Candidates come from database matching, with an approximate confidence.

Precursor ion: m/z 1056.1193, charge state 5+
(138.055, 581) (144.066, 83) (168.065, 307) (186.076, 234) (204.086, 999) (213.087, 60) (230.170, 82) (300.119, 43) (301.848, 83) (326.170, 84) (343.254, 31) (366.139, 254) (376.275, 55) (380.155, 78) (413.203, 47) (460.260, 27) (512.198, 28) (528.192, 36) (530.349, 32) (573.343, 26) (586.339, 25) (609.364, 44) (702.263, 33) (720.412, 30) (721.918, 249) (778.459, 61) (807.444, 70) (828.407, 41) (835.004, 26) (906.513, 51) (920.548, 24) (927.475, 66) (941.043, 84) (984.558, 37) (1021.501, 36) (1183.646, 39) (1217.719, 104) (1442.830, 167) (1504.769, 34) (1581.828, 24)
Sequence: unknown

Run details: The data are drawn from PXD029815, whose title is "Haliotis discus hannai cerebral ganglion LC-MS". Material from Haliotis discus hannai was analysed. Conditions of this sample: run type: fraction series; material: cerebral ganglion; time of day: 00:00 (group D) and 12:00 (group L) mixed in TMT set. Digestion protease: trypsin. Acquired on LTQ FT with HCD.